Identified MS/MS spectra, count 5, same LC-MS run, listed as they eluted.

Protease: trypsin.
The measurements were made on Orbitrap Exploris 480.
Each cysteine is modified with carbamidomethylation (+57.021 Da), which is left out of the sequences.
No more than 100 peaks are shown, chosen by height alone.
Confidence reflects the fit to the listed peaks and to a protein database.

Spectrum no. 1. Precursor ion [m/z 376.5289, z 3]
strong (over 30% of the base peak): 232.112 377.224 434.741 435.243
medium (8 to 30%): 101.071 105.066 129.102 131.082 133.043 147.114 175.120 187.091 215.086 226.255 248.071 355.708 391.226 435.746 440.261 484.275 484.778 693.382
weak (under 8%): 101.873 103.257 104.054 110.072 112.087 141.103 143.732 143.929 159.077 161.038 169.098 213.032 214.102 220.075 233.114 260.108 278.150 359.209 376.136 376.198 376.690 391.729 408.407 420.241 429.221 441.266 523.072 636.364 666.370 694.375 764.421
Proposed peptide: CVSAGGRPPAR - 98%
Modifications: only the fixed ones
Formula: C45H78N18O14S
Calculated mass: 1126.5666 Da
Precursor error: -1.5 ppm
Matched intensity: 64%
Measured neutral mass: 1126.565 Da
Peak identities: y1 +R 175.120; y4 +PPA 440.261; y7++ +GGR 355.708; y8++ +A 391.226; y9++ +S 434.741; y10++ +V 484.275; b2 +CV 260.108; y6-NH3 636.364; y7-NH3 693.382; y8-NH3 764.421; a1 133.043; a2 232.112; int. SA-CO 131.082; int. PA-CO 141.103; int. SA 159.077; int. PA 169.098; Imm-R-NH3 112.087; a2 isotope 233.114; y8++ isotope 391.729; y9++ isotope 435.243; y9++ 2nd isotope 435.746; y4 isotope 441.266; y10++ isotope 484.778

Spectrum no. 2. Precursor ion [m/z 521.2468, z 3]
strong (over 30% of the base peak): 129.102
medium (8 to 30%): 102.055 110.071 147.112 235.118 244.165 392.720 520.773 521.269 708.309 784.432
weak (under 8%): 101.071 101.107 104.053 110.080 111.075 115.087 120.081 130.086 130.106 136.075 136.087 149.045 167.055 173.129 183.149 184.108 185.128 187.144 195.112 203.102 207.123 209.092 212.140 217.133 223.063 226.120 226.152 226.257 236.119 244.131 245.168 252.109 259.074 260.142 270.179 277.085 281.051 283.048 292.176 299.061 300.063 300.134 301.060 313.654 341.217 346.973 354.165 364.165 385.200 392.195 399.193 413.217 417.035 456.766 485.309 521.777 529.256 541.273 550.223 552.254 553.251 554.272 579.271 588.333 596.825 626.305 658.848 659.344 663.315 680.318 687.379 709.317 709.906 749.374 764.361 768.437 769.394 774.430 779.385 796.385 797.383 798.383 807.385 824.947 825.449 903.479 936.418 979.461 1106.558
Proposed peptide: MRGFSEVEPHNMK - 95%
Modifications: none
Formula: C66H104N20O20S2
Calculated mass: 1560.7177 Da
Precursor error: +0.5 ppm
Matched intensity: 39%
Measured neutral mass: 1560.719 Da
Peak identities: y1 +K 147.112; y3 +NM 392.195; y4 +H 529.256; y5 +P 626.305; y5++ 313.654; b5 579.271; b6 +E 708.309; b7 +V 807.385; b8 +E 936.418; y1-H2O 129.102; y1-NH3 130.086; y2-H2O 260.142; a6 680.318; a7 779.385; Imm-K 101.107; Imm-E 102.055; Imm-M 104.053; Imm-H 110.071; Imm-F 120.081; Imm-H isotope 111.075; y1-H2O isotope 130.106; b6 isotope 709.317

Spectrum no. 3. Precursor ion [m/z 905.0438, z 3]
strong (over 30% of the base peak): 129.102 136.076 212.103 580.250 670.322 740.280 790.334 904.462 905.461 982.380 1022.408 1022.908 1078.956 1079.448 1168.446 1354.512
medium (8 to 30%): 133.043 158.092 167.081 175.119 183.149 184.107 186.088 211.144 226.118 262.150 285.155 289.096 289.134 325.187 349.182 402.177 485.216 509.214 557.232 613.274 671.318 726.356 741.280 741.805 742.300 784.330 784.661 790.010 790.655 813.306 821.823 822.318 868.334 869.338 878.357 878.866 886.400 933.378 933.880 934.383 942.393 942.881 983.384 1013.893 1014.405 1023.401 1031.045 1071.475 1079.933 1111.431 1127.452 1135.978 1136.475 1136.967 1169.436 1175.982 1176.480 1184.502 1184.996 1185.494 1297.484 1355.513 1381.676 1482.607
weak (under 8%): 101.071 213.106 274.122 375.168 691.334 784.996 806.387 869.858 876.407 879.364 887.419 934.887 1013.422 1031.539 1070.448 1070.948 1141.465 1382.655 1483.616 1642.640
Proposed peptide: (pyro)-QAYPNLCQLCKGEGENQCACSSR - 99%
Modifications: cyclisation to pyroglutamate on the N-terminus
Formula: C107H169N35O40S4
Calculated mass: 2712.1149 Da
Precursor error: -2.0 ppm
Matched intensity: 73%
Measured neutral mass: 2712.110 Da
Peak identities: y1 +R 175.119; y2 +S 262.150; y3 +S 349.182; y4 +C 509.214; y5 +A 580.250; y6 +C 740.280; y7 +Q 868.334; y8 +N 982.380; y9 +E 1111.431; y10 +G 1168.446; y11 +E 1297.484; y12 +G 1354.512; y13 +K 1482.607; y13++ 741.805; y14 +C 1642.640; y14++ 821.823; y15++ +L 878.357; y16++ +Q 942.393; y17++ +C 1022.408; y18++ +L 1078.956; y19++ +N 1135.978; y20++ +P 1184.502; b5 557.232; b6 +L 670.322; b9 +CQL 1071.475; y1-NH3 158.092; y14-NH3++ 813.306; y15-NH3++ 869.858; y16-H2O++ 933.378; y16-NH3++ 933.880; y17-NH3++ 1013.893; y18-NH3++ 1070.448; y19-NH3++ 1127.452; y20-NH3++ 1175.982; int. PN-CO 184.107; int. PN 212.103; int. LC 274.122; int. CQ 289.096; int. CK 289.134; int. PNL 325.187; int. YPN 375.168; int. LCQ 402.177; int. PNLC 485.216; int. PNLCQ 613.274; int. PNLCQL 726.356; Imm-Q 101.071; Imm-C(cam) 133.043; Imm-Y 136.076; int. PN isotope 213.106; y6 isotope 741.280; y13++ isotope 742.300; y14++ isotope 822.318; y7 isotope 869.338; y15++ isotope 878.866; y15++ 2nd isotope 879.364; y16-NH3++ isotope 934.383; y16-NH3++ 2nd isotope 934.887; y8 isotope 983.384; y17++ isotope 1022.908; y17++ 2nd isotope 1023.401; y18-NH3++ isotope 1070.948; y19++ isotope 1136.475; y19++ 2nd isotope 1136.967; y20-NH3++ isotope 1176.480; y20++ isotope 1184.996; y20++ 2nd isotope 1185.494; y12 isotope 1355.513; y13 isotope 1483.616

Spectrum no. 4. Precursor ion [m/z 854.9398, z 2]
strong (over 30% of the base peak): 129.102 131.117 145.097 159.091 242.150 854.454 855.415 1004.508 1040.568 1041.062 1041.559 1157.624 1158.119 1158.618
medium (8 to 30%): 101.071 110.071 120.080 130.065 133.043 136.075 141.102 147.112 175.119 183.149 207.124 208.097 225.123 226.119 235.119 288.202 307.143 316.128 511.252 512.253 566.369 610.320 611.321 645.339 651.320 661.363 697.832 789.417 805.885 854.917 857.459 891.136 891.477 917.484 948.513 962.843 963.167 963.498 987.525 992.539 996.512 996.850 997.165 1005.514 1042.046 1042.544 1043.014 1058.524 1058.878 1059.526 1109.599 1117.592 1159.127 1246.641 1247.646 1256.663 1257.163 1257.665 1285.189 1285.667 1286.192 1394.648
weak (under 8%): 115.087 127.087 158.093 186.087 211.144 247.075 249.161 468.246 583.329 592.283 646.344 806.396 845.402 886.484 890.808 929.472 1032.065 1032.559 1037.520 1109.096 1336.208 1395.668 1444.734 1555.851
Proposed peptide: LYWELSQQTQGVTR - 95%
Modifications: none
Formula: C76H117N21O24
Calculated mass: 1707.8580 Da
Precursor error: +4.1 ppm
Matched intensity: 14%
Measured neutral mass: 1707.865 Da
Peak identities: y1 +R 175.119; y6 661.363; y7 +Q 789.417; y8 +Q 917.484; y9 +S 1004.508; y10 +L 1117.592; y11 +E 1246.641; b4 592.283; y1-NH3 158.093; a2 249.161; Imm-Q 101.071; Imm-Y 136.075; Imm-W 159.091; y9 isotope 1005.514; y11 isotope 1247.646

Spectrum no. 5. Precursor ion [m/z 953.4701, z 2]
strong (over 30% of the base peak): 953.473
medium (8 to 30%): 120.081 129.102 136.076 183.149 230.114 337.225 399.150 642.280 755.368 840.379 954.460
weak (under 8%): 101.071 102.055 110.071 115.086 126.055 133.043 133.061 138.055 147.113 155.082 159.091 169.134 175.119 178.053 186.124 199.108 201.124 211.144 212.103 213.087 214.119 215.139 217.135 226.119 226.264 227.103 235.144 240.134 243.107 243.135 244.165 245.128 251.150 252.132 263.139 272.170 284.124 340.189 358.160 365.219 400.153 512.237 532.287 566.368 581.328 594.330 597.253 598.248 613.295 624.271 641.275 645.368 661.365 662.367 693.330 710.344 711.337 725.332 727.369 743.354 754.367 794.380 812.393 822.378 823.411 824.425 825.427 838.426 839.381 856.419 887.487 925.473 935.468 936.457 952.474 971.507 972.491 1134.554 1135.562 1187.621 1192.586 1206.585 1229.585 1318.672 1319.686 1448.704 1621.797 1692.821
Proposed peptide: NVASSEMNSVLEIPYPR - 90%
Modifications: none
Formula: C82H132N22O28S
Calculated mass: 1904.9302 Da
Precursor error: -2.4 ppm
Matched intensity: 30%
Measured neutral mass: 1904.926 Da
Peak identities: y1 +R 175.119; y2 +P 272.170; y4 +PY 532.287; y5 +I 645.368; y7 +LE 887.487; y10 +NSV 1187.621; y10++ 594.330; y11 +M 1318.672; y14 +SSE 1621.797; y15 +A 1692.821; b2 +NV 214.119; a2 186.124; parent++ 953.473; Imm-E 102.055; Imm-Y 136.076; y11 isotope 1319.686